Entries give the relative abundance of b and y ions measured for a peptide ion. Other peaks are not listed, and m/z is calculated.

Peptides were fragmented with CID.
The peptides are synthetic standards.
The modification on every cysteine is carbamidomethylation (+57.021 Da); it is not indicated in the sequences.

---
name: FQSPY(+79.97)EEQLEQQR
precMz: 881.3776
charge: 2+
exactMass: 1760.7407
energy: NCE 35
Mz: [276.134, 303.178, 363.166, 431.236, 560.279, 673.363, 700.298, 703.249, 743.814, 801.421, 807.843, 832.291, 930.464, 961.334, 1059.506, 1089.392, 1202.477, 1302.536, 1331.519, 1399.589, 1459.578, 1486.621, 1587.636]
height: [7.0, 3.0, 8.0, 12.0, 20.0, 13.0, 100.0, 3.0, 76.0, 14.0, 1.0, 11.0, 9.0, 4.0, 11.0, 5.0, 7.0, 2.0, 7.0, 50.0, 4.0, 31.0, 3.0]
ann: ["b_2", "y_2", "b_3", "y_3", "y_4", "y_5", "y_10^2+", "b_5", "y_11^2+", "y_6", "y_12^2+", "b_6", "y_7", "b_7", "y_8", "b_8", "b_9", "y_9", "b_10", "y_10", "b_11", "y_11", "b_12"]

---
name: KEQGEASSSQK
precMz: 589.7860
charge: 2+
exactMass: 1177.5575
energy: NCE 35
Mz: [258.145, 275.171, 304.156, 362.203, 368.677, 386.203, 397.188, 443.225, 449.235, 452.704, 536.267, 572.267, 607.305, 643.305, 730.337, 736.347, 793.369, 817.369, 904.401, 921.427, 1032.459, 1050.470]
height: [8.1, 5.4, 8.1, 8.1, 13.5, 13.5, 5.4, 8.1, 16.2, 5.4, 21.6, 54.1, 64.8, 8.1, 24.3, 13.5, 81.1, 10.8, 35.1, 56.7, 35.1, 100.0]
ann: ["b_2", "y_2", "y_6^2+", "y_3", "y_7^2+", "b_3", "y_8^2+", "b_4", "y_4", "b_9^2+", "y_5", "b_5", "y_6", "b_6", "b_7", "y_7", "y_8", "b_8", "b_9", "y_9", "b_10", "y_10"]

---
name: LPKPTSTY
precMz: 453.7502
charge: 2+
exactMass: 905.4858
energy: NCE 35
Mz: [182.081, 211.144, 269.173, 283.129, 339.239, 348.682, 363.213, 370.161, 397.208, 436.292, 537.340, 568.261, 624.372, 696.356, 725.419, 793.409]
height: [36.0, 6.0, 3.0, 9.0, 11.0, 5.0, 11.0, 2.0, 100.0, 26.0, 7.0, 11.0, 8.0, 24.0, 40.0, 27.0]
ann: ["y_1", "b_2", "b_5^2+", "y_2", "b_3", "y_6^2+", "b_7^2+", "y_3", "y_7^2+", "b_4", "b_5", "y_5", "b_6", "y_6", "b_7", "y_7"]

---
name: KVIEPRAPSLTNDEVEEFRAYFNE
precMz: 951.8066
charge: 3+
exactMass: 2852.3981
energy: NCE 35
Mz: [341.255, 362.229, 400.190, 409.172, 470.297, 489.790, 538.246, 546.332, 567.350, 572.235, 596.856, 643.272, 652.301, 653.878, 711.391, 716.823, 723.451, 774.336, 775.912, 794.488, 799.373, 825.446, 831.358, 881.881, 889.968, 938.423, 946.442, 954.489, 978.573, 981.939, 1028.023, 1030.466, 1065.984, 1075.484, 1091.657, 1106.074, 1141.592, 1144.035, 1192.705, 1204.527, 1223.124, 1257.083, 1296.658, 1303.595, 1306.748, 1313.625, 1353.680, 1363.159, 1421.775, 1432.638, 1547.665, 1649.886, 1661.708]
height: [2.0, 2.0, 1.0, 8.0, 10.0, 3.0, 2.0, 5.0, 2.0, 6.0, 6.0, 7.0, 2.0, 8.0, 29.0, 2.0, 2.0, 7.0, 28.0, 5.0, 21.0, 57.0, 6.0, 9.0, 28.0, 6.0, 3.0, 1.0, 2.0, 3.0, 23.0, 2.0, 3.0, 19.0, 4.0, 26.0, 25.0, 6.0, 79.0, 30.0, 100.0, 14.0, 65.0, 18.0, 5.0, 68.0, 18.0, 45.0, 3.0, 14.0, 5.0, 2.0, 2.0]
ann: ["b_3", "b_6^2+", "y_6^2+", "y_3", "b_4", "b_9^2+", "y_8^2+", "b_10^2+", "b_5", "y_4", "b_11^2+", "y_5", "y_10^2+", "b_12^2+", "b_13^2+", "y_11^2+", "b_6", "y_12^2+", "b_14^2+", "b_7", "y_6", "b_15^2+", "y_13^2+", "y_14^2+", "b_16^2+", "y_15^2+", "y_7", "b_17^2+", "b_9", "y_16^2+", "b_18^2+", "y_17^2+", "y_18^2+", "y_8", "b_10", "b_19^2+", "b_20^2+", "y_19^2+", "b_11", "y_9", "b_21^2+", "y_21^2+", "b_22^2+", "y_10", "b_12", "y_22^2+", "b_23^2+", "y_23^2+", "b_13", "y_11", "y_12", "b_15", "y_13"]

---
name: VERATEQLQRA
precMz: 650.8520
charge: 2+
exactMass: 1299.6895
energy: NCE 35
Mz: [229.118, 246.156, 374.215, 385.219, 456.257, 487.299, 528.278, 536.797, 557.304, 601.318, 606.328, 615.357, 686.347, 744.400, 814.405, 845.448, 916.485, 927.489, 1055.548]
height: [3.0, 1.0, 3.0, 8.0, 1.0, 4.0, 8.0, 31.0, 3.0, 1.0, 22.0, 100.0, 16.0, 2.0, 4.0, 8.0, 12.0, 9.0, 8.0]
ann: ["b_2", "y_2", "y_3", "b_3", "b_4", "y_4", "b_9^2+", "y_9^2+", "b_5", "y_10^2+", "b_10^2+", "y_5", "b_6", "y_6", "b_7", "y_7", "y_8", "b_8", "b_9"]

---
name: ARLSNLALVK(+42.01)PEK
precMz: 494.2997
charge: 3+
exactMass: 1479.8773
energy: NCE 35
Mz: [147.113, 228.146, 272.160, 321.695, 328.198, 341.230, 363.716, 373.208, 378.237, 413.755, 420.259, 469.793, 542.305, 543.314, 554.846, 603.372, 627.377, 642.382, 655.389, 667.893, 726.426, 755.466, 826.503, 839.510, 938.578, 1108.684]
height: [1.0, 2.0, 2.0, 20.0, 21.0, 6.0, 100.0, 46.0, 66.0, 22.0, 75.0, 67.0, 5.0, 55.0, 69.0, 1.0, 12.0, 85.0, 28.0, 31.0, 54.0, 88.0, 11.0, 15.0, 2.0, 1.0]
ann: ["y_1", "b_2", "y_4^2+", "y_5^2+", "b_6^2+", "b_3", "b_7^2+", "y_3", "y_6^2+", "y_7^2+", "b_8^2+", "b_9^2+", "b_5", "y_4", "b_10^2+", "b_11^2+", "y_11^2+", "y_5", "b_6", "b_12^2+", "b_7", "y_6", "y_7", "b_8", "b_9", "b_10"]

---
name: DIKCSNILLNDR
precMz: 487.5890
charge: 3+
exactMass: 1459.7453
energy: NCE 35
Mz: [175.119, 229.118, 259.140, 290.146, 315.682, 357.213, 359.663, 372.224, 404.189, 416.205, 429.246, 472.747, 517.244, 529.289, 552.777, 586.311, 604.276, 616.824, 630.357, 643.824, 718.319, 743.441, 831.403, 944.516]
height: [3.0, 6.0, 6.0, 2.0, 32.0, 4.0, 8.0, 7.0, 39.0, 64.0, 1.0, 71.0, 100.0, 17.0, 1.0, 2.0, 1.0, 19.0, 58.0, 1.0, 18.0, 3.0, 30.0, 4.0]
ann: ["y_1", "b_2", "y_4^2+", "y_2", "y_5^2+", "b_3", "b_6^2+", "y_6^2+", "y_3", "b_7^2+", "y_7^2+", "b_8^2+", "b_4", "b_9^2+", "y_9^2+", "b_10^2+", "b_5", "y_10^2+", "y_5", "b_11^2+", "b_6", "y_6", "b_7", "y_8"]

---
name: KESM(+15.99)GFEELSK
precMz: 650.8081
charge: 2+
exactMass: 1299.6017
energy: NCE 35
Mz: [234.145, 258.145, 347.229, 476.271, 477.697, 577.755, 605.314, 696.302, 752.383, 809.404, 825.345, 954.387, 956.439, 1043.471, 1067.471, 1154.503, 1172.514]
height: [37.5, 12.5, 37.5, 43.8, 12.5, 12.5, 25.0, 6.2, 12.5, 56.2, 37.5, 50.0, 12.5, 100.0, 56.2, 56.2, 100.0]
ann: ["y_2", "b_2", "y_3", "y_4", "b_8^2+", "b_10^2+", "y_5", "b_6", "y_6", "y_7", "b_7", "b_8", "y_8", "y_9", "b_9", "b_10", "y_10"]